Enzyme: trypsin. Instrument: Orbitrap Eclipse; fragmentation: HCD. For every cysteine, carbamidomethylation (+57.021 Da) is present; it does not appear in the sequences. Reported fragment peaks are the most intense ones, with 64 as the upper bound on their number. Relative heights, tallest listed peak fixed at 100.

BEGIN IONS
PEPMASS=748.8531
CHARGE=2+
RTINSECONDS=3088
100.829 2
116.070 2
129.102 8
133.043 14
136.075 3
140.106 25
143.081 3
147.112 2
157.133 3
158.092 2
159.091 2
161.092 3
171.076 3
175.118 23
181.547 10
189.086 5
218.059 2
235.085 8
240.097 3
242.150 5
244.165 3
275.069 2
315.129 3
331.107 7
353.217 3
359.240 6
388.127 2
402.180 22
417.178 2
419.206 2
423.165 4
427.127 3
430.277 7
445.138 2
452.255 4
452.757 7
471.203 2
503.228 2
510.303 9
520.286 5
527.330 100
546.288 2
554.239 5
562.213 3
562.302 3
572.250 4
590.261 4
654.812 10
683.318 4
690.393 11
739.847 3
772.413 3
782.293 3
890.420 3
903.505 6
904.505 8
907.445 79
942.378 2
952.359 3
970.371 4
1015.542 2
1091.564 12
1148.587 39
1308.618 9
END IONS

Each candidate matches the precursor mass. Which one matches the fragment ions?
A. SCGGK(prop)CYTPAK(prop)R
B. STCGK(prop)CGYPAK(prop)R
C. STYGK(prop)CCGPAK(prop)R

B, i.e. STCGK(prop)CGYPAK(prop)R. Matching the b and y ions to the spectrum gives 5 for A, 14 for B and 8 for C.

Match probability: 0.90
Annotation: Imm-C(cam) 133.043 | Imm-Y 136.075 | y1-NH3 158.092 | a2 161.092 | b2-H2O 171.076 | y1 175.118 | b2 189.086 | int(CG) 218.059 | int(GK(prop)) 242.150 | b3-H2O 331.107 | int(PAK(prop)) 353.217 | y2 359.240 | b4-H2O 388.127 | int(CGK(prop)) 402.180 | y3 430.277 | int(TCGK(prop)) 503.228 | y4-NH3 510.303 | y4 527.330 | y8++ 546.288 | int(CGK(prop)C) 562.213 | b5-H2O 572.250 | b5 590.261 | y10++ 654.812 | y5 690.393 | precursor-H2O++ 739.847 | y7-NH3 890.420 | y7 907.445 | a8 942.378 | b8-H2O 952.359 | b8 970.371 | y8 1091.564 | y9 1148.587 | y10 1308.618